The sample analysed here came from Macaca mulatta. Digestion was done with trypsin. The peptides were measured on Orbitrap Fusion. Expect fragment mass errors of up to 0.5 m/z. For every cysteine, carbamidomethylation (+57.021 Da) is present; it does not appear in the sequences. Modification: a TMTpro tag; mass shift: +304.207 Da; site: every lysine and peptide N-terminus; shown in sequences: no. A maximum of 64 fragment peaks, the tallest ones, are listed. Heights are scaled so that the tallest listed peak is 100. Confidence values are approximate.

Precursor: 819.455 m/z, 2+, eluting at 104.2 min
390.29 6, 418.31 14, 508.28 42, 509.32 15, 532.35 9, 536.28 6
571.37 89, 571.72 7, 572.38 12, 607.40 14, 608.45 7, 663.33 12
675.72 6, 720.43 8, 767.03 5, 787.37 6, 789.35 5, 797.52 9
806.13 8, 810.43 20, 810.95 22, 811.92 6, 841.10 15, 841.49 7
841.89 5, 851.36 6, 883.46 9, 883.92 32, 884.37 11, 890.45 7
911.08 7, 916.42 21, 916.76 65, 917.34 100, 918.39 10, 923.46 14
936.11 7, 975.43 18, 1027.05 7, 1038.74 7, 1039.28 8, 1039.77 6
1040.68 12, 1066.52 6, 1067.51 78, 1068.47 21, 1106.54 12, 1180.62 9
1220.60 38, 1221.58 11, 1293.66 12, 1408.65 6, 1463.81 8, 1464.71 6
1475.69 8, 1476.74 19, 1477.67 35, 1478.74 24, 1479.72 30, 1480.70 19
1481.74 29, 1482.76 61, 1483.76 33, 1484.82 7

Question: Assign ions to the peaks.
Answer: 571.37 [y5], 787.37 [y7 +TD], 975.43 [y9 +GM], 1106.54 [y10 +M], 1220.60 [y11 +N], 418.31 [b1 +L], 532.35 [b2 +N], 663.33 [b3 +M], 720.43 [b4 +G], 851.36 [b5 +M], 1067.51 [b7 +TD], 1180.62 [b8 +L], 1293.66 [b9 +L], 1463.81 [b11 +GL], 390.29 [a1], 810.43 [precursor-H2O^2+], 1068.47 [b7 iso1], 1221.58 [y11 iso1], 1464.71 [b11 iso1]

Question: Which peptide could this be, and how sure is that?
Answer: LNMGMTDLLGLR
Match confidence: very high

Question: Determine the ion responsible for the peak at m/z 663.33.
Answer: At m/z 663.33: b3, corresponding to the first 3 residues (LNM), charge 1+.